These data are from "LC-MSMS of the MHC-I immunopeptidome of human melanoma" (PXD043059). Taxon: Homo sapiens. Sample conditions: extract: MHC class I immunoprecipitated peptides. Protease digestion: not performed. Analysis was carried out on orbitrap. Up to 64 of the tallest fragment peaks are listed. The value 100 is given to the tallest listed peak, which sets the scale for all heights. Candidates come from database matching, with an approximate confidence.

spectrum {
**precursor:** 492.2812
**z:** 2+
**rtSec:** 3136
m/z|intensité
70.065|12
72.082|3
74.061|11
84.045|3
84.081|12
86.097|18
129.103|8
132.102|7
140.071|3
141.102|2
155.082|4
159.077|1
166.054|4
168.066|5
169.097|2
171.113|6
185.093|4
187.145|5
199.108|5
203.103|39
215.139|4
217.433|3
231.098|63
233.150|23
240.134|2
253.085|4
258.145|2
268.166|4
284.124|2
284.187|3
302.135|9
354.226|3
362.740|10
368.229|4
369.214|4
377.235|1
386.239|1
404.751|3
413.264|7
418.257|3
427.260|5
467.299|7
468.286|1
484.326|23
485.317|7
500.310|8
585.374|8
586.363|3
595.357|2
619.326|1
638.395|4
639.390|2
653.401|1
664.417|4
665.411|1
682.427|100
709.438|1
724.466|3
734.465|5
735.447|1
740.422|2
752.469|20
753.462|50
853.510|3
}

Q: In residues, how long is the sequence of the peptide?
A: Residues: 9.

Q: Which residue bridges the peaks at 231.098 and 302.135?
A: A difference of 71.037 is observed; it matches alanine (A), residue mass 71.037.

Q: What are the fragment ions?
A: 484.326 -> y4; 585.374 -> y5; 682.427 -> y6; 753.462 -> y7; 377.235 -> y7^2; 231.098 -> b2; 302.135 -> b3; 467.299 -> y4-17; 284.187 -> y5-18^2; 664.417 -> y6-18; 735.447 -> y7-18; 368.229 -> y7-18^2; 284.124 -> b3-18; 74.061 -> a1; 203.103 -> a2; 141.102 -> internal AP-28; 169.097 -> internal AP; 171.113 -> internal PT-28; 199.108 -> internal PT; 70.065 -> imm P; 72.082 -> imm V; 84.045 -> imm E-18; 86.097 -> imm L/I

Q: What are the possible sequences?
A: TEAPTPRLV (0.99)

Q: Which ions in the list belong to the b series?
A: b2 and b3.

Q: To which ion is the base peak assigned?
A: The peak at m/z 682.427 is assigned to y6, which represents the last 6 residues (PTPRLV), charge 1+.

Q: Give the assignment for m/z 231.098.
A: The ion at m/z 231.098 is b2, corresponding to the first 2 residues (TE), charge 1+.